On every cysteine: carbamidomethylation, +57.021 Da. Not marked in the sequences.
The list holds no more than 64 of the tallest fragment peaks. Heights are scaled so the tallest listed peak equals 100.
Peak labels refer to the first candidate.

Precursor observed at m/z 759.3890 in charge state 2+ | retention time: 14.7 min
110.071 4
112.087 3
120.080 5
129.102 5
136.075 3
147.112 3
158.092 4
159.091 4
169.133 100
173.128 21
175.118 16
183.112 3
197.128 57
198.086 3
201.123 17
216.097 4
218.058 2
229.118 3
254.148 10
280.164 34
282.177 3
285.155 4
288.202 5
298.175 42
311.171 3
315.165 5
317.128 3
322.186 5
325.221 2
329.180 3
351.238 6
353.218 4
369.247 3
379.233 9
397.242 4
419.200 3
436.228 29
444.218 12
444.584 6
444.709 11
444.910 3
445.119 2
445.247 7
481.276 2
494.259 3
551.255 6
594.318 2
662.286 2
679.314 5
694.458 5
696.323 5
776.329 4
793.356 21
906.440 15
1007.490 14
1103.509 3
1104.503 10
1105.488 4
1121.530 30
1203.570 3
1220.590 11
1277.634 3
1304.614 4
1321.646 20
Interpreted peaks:
- 175.118: y_1 +R
- 322.186: y_2 +F
- 436.228: y_3 +N
- 551.255: y_4 +D
- 679.314: y_5 +Q
- 793.356: y_6 +N
- 906.440: y_7 +L
- 1007.490: y_8 +T
- 1121.530: y_9 +N
- 1220.590: y_10 +V
- 1321.646: y_11 +T
- 197.128: b_2 +PV
- 298.175: b_3 +T
- 397.242: b_4 +V
- 158.092: y_1-17
- 419.200: y_3-17
- 662.286: y_5-17
- 776.329: y_6-17
- 1103.509: y_9-18
- 1104.503: y_9-17
- 1203.570: y_10-17
- 1304.614: y_11-17
- 280.164: b_3-18
- 379.233: b_4-18
- 494.259: b_5-17
- 594.318: b_6-18
- 169.133: a_2
- 369.247: a_4
- 173.128: int VT-28
- 183.112: int VT-18
- 198.086: int NT-18
- 201.123: int VT
- 216.097: int NT
- 311.171: int NTL-18
- 315.165: int TVN
- 329.180: int NTL
- 112.087: immonium R-17
- 120.080: immonium F
Possible peptides:
1) PVTVNTLNQDNFR: 99%
Formula: C65H104N20O22
Theoretical neutral mass: 1516.7634 Da
Precursor error: +0.0 ppm
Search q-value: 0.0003
Neutral mass: 1516.763 Da
Order taken from the database: P1-V2

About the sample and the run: Peptides were produced with trypsin as the protease. Fragmentation: HCD; instrument: Q Exactive.